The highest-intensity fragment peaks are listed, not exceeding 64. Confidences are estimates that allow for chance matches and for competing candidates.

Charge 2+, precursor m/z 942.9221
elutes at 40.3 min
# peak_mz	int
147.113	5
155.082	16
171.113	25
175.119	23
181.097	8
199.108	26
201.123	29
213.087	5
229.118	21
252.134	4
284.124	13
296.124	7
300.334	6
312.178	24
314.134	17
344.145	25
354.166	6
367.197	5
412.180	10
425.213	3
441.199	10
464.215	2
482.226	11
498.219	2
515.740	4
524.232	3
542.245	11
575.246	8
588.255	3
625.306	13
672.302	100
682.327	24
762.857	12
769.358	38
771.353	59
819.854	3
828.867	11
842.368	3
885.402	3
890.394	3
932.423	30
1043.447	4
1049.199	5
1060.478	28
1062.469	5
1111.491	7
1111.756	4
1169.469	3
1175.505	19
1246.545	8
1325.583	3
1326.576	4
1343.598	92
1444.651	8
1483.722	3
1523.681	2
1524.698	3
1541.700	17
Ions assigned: 175.119 y1, 312.178 y2, 625.306 y5, 682.327 y6, 769.358 y7, 932.423 y8, 1060.478 y9, 1175.505 y10, 588.255 y10++, 1246.545 y11, 1343.598 y12, 672.302 y12++, 1541.700 y14, 771.353 y14++, 828.867 y15++, 885.402 y16++, 229.118 b2, 344.145 b3, 441.199 b4, 542.245 b5, 1043.447 y9-NH3, 1325.583 y12-H2O, 1326.576 y12-NH3, 1523.681 y14-H2O, 819.854 y15-H2O++, 524.232 b5-H2O, 201.123 a2, 155.082 internal GP, 171.113 internal PT-CO, 181.097 internal PT-H2O, 199.108 internal PT, 213.087 internal DP, 284.124 internal PAD, 296.124 internal DPT-H2O, 314.134 internal DPT, 367.197 internal PTPA, 412.180 internal PADQ, 482.226 internal PTPAD, 575.246 internal PADQY
Leading candidate: DLDPTPADQYSGPSEHR (very strong, 99%)
Modifications: none; Theoretical neutral mass: 1883.8286 Da; Precursor mass error: +0.6 ppm; Share of listed intensity explained: 90%; Cleavages seen: 14 of 16; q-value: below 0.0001; Protein: Protein Shroom2 (Shroom2, A2ALU4); Protein's organism: Mus musculus; Observed mass: 1883.830 Da

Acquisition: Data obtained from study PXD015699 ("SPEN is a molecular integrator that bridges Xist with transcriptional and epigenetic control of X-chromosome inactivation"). The analysed material came from Mus musculus. The sample: material: nuclear extract; extract: GFP-trap immunoprecipitate. Digestion enzyme: trypsin. MS2 spectra: HCD, acquired on Q Exactive HF-X.